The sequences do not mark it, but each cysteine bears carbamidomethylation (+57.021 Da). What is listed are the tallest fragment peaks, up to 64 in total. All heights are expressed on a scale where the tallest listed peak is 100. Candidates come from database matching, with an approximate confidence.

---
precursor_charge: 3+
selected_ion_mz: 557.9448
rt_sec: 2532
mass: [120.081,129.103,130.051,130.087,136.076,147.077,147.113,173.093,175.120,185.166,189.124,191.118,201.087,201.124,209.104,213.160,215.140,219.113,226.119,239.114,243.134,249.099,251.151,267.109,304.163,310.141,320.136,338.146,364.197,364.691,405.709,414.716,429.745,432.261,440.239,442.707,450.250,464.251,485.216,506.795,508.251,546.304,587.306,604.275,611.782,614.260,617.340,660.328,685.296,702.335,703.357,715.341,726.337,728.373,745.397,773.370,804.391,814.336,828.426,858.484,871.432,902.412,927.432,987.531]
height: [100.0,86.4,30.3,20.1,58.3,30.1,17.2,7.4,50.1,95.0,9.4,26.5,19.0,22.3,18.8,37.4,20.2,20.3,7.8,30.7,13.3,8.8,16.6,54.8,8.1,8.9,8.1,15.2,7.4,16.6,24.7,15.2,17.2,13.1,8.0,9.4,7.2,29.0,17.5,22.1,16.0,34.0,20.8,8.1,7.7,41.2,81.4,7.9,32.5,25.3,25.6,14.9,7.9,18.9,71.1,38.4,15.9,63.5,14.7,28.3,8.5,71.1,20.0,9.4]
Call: HEAFEAELQANKER (confidence 99%)
Formula: C71H110N22O25; Theoretical neutral mass: 1670.8012 Da; Error: +6.8 ppm; Backbone bonds with an ion: 12 of 13; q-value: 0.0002; Source protein: Spectrin beta chain (NEMVEDRAFT_v1g165235, A7S1C0); Position in protein: 1296-1309; Species: Nematostella vectensis; Measured neutral mass: 1670.813 Da; Stretches of unproven order: H1-E2
Fragment matches: 120.08 imm(F) | 617.34 y5 | 745.40 y6 | 814.34 b7 | 267.11 b2 | 175.12 y1 | 614.26 b5 | 546.30 y4 | 685.30 b6 | 239.11 a2 | 858.48 y7 | 191.12 int AF-CO | 703.36 y12++ | 219.11 int AF | 215.14 int EL-CO | 927.43 b8 | 201.09 int EA | 728.37 y6-NH3 | 485.22 b4 | 429.75 y7++ | 364.69 y6-NH3++ | 338.15 b3 | 243.13 int EL | 432.26 y3 | 987.53 y8 | 249.10 b2-H2O | 304.16 y2 | 320.14 b3-H2O | 611.78 b11-H2O++ | 173.09 int EA-CO | 364.20 y6-H2O++

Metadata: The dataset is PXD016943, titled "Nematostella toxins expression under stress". Sample species: Nematostella vectensis. Sample details: material: whole polyps (3 females pooled); strain: North Carolina population; treatment: control (20 °C, normal conditions). The sample was digested using trypsin. MS2 spectra: HCD, acquired on Q Exactive.